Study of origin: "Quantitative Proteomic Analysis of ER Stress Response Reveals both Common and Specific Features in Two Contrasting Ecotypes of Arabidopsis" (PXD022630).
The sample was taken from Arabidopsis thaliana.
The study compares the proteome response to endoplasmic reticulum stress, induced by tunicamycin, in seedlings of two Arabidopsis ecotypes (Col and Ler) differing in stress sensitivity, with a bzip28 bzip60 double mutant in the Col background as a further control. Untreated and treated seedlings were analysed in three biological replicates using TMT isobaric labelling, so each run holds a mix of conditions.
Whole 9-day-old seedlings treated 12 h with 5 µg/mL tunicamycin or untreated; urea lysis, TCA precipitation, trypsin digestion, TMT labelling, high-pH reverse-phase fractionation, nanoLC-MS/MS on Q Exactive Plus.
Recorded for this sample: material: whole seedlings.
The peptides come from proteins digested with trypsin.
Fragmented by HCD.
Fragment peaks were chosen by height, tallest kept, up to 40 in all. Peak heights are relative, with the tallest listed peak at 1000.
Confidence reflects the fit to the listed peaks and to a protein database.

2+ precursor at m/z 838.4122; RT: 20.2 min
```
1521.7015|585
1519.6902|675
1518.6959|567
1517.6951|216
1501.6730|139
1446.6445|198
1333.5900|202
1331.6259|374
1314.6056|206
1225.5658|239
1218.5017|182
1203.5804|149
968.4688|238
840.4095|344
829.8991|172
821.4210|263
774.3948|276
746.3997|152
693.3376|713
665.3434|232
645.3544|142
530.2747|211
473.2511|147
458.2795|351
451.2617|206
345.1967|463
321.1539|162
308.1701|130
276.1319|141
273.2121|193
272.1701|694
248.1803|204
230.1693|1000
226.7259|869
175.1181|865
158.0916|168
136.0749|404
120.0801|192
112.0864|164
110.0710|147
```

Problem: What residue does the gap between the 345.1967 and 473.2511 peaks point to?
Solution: A difference of 128.0544 is observed; it matches glutamine (Q), residue mass 128.0586.

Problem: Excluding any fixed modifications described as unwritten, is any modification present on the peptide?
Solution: Modified: yes (a TMT 6/10/11-plex tag on the N-terminus).

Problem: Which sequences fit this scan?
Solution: (+229.16)-DQGYFQQEIYR 99%

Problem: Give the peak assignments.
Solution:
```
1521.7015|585 unknown
1519.6902|675 unknown
1518.6959|567 unknown
1517.6951|216 unknown
1501.6730|139 b10
1446.6445|198 unknown
1333.5900|202 unknown
1331.6259|374 y10
1314.6056|206 y10-NH3
1225.5658|239 b8
1218.5017|182 unknown
1203.5804|149 y9
968.4688|238 b6
840.4095|344 b5
829.8991|172 p-NH3++
821.4210|263 unknown
774.3948|276 unknown
746.3997|152 unknown
693.3376|713 b4
665.3434|232 a4
645.3544|142 unknown
530.2747|211 b3
473.2511|147 b2
458.2795|351 unknown
451.2617|206 y3
345.1967|463 b1
321.1539|162 y2-NH3
308.1701|130 unknown
276.1319|141 int. FQ
273.2121|193 unknown
272.1701|694 unknown
248.1803|204 unknown
230.1693|1000 intact tag
226.7259|869 unknown
175.1181|865 y1
158.0916|168 y1-NH3
136.0749|404 imm. Y
120.0801|192 imm. F
112.0864|164 imm. R-NH3
110.0710|147 unknown
```

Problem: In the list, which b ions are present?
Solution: b1, b2, b3, b4, b5, b6, b8 and b10.

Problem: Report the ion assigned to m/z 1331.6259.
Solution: You are looking at y10 at m/z 1331.6259, which corresponds to the last 10 residues (QGYFQQEIYR), charge 1+.

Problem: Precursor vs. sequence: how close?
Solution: With a calculated m/z of 838.4175, the error comes to -6.3 ppm.